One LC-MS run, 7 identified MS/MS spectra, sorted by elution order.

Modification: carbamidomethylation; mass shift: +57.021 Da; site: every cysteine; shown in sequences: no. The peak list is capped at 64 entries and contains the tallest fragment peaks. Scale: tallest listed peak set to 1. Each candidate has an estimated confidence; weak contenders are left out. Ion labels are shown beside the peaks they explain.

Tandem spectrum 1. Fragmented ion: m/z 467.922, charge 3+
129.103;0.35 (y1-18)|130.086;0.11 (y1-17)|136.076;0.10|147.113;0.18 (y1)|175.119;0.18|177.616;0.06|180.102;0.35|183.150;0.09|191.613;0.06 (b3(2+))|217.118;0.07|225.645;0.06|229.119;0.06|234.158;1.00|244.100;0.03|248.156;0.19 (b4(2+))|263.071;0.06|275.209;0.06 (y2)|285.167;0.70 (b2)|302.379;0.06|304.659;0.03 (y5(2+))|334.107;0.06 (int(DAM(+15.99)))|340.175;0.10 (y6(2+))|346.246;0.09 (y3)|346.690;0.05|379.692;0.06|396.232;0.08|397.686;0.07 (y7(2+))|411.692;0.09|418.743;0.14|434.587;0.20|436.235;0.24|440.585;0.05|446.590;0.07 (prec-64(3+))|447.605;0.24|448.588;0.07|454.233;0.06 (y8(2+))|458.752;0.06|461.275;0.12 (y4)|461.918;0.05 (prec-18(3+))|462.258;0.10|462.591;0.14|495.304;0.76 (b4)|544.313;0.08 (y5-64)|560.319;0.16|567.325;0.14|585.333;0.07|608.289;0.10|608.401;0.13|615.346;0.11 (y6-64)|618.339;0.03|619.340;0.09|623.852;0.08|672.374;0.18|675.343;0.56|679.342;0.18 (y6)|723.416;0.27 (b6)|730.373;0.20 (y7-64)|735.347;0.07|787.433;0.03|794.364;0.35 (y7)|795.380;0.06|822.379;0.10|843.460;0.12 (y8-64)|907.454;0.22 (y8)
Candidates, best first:
1. RQPILDAM(+15.99)DAKK, almost certain
Modified residues: oxidation on M8
Protein: Serine/threonine-protein kinase 3 (STK3, Q13188)
Organism: Homo sapiens
Observed mass: 1400.744 Da
Residues the ladder does not order: R1-Q2

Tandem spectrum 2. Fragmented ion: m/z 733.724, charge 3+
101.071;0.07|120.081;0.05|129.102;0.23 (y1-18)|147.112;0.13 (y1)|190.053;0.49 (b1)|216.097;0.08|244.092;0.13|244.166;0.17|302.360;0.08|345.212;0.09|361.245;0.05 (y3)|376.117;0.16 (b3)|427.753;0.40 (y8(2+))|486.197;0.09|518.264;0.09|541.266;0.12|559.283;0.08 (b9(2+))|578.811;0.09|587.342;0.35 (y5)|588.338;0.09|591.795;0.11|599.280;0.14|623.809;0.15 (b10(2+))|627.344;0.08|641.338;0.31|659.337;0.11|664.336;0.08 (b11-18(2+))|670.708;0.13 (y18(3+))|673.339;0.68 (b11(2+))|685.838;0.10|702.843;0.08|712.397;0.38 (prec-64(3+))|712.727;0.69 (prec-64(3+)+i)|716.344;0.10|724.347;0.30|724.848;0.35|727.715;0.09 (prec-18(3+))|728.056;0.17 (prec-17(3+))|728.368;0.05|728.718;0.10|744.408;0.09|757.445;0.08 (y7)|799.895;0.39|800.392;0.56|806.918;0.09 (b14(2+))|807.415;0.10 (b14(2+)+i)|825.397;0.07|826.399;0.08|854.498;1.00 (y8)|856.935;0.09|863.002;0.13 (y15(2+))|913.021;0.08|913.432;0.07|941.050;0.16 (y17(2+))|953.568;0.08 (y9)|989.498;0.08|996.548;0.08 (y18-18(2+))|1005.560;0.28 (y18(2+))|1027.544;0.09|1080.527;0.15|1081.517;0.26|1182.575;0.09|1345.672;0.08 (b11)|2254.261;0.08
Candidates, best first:
1. (+42.01)-M(+15.99)EGVEEKKKEVPAVPETLK, almost certain
Modified residues: acetylation on the N-terminus and oxidation on M1
Protein: Large ribosomal subunit protein uL30 (RPL7, P18124)
Organism: Homo sapiens
Observed mass: 2198.150 Da
Residues the ladder does not order: E5-K9, A13-V14, P15-E16, T17-L18
Likely interfering peptide: DQQNLPYGVTPASPSGHSQGR [z=3] - b2 = 244.092; b4 = 486.197; b5 = 599.280; y8 = 825.397; y11 = 1080.527

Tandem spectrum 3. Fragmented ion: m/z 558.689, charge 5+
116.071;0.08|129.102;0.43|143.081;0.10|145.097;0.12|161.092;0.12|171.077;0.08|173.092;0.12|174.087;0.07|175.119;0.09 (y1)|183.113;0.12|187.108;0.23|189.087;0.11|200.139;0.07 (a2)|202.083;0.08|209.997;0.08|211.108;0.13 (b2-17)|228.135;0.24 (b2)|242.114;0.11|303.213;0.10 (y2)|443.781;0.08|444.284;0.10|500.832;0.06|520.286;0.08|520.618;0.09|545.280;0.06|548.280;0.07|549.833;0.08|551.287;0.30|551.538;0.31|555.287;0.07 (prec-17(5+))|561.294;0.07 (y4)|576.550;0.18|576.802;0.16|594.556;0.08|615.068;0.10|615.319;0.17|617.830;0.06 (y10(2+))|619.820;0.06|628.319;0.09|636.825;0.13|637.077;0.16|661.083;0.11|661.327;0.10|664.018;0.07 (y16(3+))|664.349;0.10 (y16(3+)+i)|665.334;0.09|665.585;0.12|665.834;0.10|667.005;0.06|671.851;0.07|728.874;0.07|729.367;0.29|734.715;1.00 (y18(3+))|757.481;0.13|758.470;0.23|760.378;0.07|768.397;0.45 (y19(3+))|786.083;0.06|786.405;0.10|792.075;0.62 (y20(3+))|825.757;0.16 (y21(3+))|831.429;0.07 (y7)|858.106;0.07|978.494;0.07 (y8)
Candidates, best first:
1. INSTATPDQDRDKIKQFAAQEEKR, almost certain
Modified residues: none
Protein: STE20-like serine/threonine-protein kinase (SLK, Q9H2G2)
Organism: Homo sapiens
Observed mass: 2788.409 Da
Residues the ladder does not order: I1-N2, P7-D8, Q9-I14, K15-Q16, A18-Q20

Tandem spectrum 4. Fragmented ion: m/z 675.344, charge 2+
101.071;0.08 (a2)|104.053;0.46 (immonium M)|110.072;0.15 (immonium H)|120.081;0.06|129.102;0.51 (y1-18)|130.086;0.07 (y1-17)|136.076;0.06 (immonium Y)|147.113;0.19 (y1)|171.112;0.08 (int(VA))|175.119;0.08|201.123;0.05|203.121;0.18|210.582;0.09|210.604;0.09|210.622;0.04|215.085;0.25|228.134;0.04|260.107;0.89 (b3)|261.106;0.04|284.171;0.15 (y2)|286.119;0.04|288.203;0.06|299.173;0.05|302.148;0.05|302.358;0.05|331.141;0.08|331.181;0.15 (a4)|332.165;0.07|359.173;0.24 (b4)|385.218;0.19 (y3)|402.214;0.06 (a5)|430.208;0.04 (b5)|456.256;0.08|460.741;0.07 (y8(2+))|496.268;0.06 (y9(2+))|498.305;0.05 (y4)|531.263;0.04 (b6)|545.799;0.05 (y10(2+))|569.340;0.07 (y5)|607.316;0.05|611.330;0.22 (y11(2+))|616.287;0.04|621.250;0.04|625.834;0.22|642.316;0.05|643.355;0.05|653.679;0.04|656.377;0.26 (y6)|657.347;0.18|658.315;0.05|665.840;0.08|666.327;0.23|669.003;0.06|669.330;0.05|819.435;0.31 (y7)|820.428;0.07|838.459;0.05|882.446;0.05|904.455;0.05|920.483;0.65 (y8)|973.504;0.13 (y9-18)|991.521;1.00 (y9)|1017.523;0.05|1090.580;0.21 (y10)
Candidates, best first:
1. GAMVATYSALTHK, almost certain
Modified residues: none
Protein: Ribosomal protein S6 kinase alpha-6 (RPS6KA6, Q9UK32)
Organism: Homo sapiens
Observed mass: 1348.673 Da
Residues the ladder does not order: G1-A2

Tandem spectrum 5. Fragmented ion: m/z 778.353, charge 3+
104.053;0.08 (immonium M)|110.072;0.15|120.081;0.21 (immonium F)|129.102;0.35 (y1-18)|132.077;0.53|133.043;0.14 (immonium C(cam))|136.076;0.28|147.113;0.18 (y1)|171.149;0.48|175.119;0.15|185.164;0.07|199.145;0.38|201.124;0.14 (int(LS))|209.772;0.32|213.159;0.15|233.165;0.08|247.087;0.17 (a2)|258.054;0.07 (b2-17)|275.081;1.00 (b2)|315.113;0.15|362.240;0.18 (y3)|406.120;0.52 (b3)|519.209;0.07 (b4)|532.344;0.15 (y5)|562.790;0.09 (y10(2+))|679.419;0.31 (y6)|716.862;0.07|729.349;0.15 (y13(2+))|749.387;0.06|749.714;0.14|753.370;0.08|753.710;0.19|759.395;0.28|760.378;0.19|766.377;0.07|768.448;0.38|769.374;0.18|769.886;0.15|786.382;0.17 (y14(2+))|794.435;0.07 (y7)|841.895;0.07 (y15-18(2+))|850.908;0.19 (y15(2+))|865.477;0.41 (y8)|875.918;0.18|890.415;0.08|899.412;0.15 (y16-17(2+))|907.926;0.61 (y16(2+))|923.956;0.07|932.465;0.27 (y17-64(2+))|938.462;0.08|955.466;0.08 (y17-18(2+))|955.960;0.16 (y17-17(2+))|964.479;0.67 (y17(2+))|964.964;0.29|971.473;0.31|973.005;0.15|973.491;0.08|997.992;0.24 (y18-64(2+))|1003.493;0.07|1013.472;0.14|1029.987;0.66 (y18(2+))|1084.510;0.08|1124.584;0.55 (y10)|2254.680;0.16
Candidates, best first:
1. NCMLNENM(+15.99)SVCVADFGLSKK, almost certain
Modified residues: oxidation on M8
Protein: Tyrosine-protein kinase receptor UFO (AXL, P30530)
Organism: Homo sapiens
Observed mass: 2332.037 Da
Residues the ladder does not order: N1-C2, M8-V10, C11-V12, G16-L17, S18-K19

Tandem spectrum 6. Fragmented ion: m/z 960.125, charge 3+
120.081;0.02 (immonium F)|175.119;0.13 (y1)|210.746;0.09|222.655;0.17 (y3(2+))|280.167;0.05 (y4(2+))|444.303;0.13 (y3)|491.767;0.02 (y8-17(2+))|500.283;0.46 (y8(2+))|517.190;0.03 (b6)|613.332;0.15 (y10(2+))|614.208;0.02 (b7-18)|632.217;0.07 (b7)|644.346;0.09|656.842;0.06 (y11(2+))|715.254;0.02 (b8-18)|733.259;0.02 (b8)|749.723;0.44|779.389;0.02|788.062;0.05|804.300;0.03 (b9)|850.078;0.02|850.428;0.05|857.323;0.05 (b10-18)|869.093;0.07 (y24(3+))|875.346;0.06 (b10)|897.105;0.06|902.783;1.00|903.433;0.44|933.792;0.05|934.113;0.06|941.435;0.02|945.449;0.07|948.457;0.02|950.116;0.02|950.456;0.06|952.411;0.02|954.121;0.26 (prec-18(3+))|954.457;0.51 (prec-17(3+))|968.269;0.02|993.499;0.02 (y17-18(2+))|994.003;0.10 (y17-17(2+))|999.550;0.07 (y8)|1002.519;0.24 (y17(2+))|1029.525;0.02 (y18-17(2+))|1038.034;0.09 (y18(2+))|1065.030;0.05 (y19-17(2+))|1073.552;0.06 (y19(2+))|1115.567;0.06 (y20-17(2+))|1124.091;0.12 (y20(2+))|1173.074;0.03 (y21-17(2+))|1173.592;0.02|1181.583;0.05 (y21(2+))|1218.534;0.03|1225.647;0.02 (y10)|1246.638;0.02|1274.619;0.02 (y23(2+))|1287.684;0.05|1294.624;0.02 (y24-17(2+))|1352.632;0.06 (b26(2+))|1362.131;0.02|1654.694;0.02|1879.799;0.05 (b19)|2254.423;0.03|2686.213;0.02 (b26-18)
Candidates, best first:
1. GDTGGEDTAAPGRFSFSPEPTLEDIRR, highly likely
Modified residues: none
Protein: dCTP pyrophosphatase 1 (DCTPP1, Q9H773)
Organism: Homo sapiens
Observed mass: 2877.353 Da
Residues the ladder does not order: G1-T3, G5-E6, P11-F16, P18-E19, P20-E23, I25-R26

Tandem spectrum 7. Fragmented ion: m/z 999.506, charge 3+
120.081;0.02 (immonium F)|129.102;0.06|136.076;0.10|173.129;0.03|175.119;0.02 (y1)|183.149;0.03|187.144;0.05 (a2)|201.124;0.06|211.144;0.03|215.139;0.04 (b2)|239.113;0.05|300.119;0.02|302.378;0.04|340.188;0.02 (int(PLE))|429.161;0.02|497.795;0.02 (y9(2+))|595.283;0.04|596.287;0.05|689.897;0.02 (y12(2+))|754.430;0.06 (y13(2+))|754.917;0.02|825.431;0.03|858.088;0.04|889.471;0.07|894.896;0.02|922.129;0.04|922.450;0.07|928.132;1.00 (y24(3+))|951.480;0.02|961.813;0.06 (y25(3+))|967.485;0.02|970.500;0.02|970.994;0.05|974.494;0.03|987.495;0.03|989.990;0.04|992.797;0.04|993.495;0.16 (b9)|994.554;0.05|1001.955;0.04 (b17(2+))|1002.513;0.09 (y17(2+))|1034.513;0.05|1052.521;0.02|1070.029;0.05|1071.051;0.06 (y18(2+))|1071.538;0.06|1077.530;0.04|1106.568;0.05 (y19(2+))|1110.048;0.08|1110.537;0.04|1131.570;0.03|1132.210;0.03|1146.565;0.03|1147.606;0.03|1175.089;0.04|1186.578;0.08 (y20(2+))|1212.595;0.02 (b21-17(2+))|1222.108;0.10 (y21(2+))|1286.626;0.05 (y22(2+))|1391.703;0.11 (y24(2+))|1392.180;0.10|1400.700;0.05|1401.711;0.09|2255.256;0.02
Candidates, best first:
1. LTPLEACAHSFFDELRDPNVKLPNGR, highly likely
Modified residues: only the fixed ones
Protein: Glycogen synthase kinase-3 beta (GSK3B, P49841)
Organism: Homo sapiens
Observed mass: 2995.496 Da
Residues the ladder does not order: P3-L4, S10-D13, L15-D17, P18-G25

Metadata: Taxon: Homo sapiens. Sample details: material: cultured breast cancer cells. Proteolytic enzyme: trypsin. Which fragmentation method? HCD.